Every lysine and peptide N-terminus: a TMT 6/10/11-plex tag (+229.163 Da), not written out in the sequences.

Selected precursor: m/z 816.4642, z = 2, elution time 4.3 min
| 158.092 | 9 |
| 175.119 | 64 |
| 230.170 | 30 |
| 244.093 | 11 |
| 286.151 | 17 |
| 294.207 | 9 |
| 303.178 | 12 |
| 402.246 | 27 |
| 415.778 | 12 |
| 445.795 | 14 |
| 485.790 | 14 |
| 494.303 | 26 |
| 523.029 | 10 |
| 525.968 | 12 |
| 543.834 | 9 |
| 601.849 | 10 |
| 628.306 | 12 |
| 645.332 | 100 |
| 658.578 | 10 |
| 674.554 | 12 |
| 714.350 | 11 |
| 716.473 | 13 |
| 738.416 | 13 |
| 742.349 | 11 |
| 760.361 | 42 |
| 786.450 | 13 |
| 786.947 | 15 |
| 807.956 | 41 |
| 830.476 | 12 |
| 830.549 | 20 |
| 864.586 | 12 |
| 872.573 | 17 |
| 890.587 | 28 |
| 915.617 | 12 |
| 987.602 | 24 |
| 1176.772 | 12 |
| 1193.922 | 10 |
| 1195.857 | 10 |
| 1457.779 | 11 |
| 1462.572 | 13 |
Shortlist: {"GDKIDENVQR": 0.95}
Precursor mass error: +5.8 ppm
Matched intensity: 60%
Cleavages seen: 5 of 9
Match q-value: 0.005
Protein's organism: Pisum sativum
Neutral mass: 1630.914 Da
Annotated peaks: 175.12 y1 | 303.18 y2 | 402.25 y3 | 645.33 y5 | 760.36 y6 | 872.57 b4 | 987.60 b5 | 494.30 b5 2+ | 158.09 y1-NH3 | 286.15 y2-NH3 | 628.31 y5-NH3 | 742.35 y6-H2O | 485.79 b5-NH3 2+ | 807.96 precursor-NH3 2+ | 244.09 int(EN) | 230.17 whole tag

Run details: The analysed material came from Lathyrus oleraceus subsp. oleraceus. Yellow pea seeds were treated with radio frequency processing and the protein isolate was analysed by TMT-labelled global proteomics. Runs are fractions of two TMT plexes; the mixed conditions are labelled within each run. Enzymatic digestion was performed using trypsin. These are HCD spectra acquired on Q Exactive.